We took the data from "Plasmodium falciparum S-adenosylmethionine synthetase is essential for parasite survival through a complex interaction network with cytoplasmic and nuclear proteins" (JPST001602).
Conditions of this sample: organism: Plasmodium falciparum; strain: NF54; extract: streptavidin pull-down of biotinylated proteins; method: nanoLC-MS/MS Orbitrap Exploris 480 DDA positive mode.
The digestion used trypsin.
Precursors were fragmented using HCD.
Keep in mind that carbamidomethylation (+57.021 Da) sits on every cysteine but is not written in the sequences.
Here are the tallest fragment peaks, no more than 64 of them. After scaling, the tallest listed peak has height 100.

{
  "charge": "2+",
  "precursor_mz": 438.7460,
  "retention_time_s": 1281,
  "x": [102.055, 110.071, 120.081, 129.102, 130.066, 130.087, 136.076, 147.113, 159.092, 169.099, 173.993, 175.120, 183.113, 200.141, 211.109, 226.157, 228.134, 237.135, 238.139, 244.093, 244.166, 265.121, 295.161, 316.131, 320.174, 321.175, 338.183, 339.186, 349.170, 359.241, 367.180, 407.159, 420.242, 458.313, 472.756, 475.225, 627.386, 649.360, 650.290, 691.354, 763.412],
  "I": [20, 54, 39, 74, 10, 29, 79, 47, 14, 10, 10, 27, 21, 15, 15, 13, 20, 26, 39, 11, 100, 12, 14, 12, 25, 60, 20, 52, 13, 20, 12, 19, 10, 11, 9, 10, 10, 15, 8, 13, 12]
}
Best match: LNEYIPK (prob. 90%)
Molecular formula: C41H65N9O12 | Calculated mass: 875.4753 Da | Error: +2.5 ppm | Share of listed intensity explained: 44% | Backbone bonds with an ion: 4 of 6 | Precursor neutral mass: 875.477 Da
Ion assignments: 147.113 [y1], 244.166 [y2], 649.360 [y5], 763.412 [y6], 228.134 [b2], 129.102 [y1-H2O], 130.087 [y1-NH3], 226.157 [y2-H2O], 211.109 [b2-NH3], 200.141 [a2], 407.159 [internal-NEY], 102.055 [immonium E], 136.076 [immonium Y]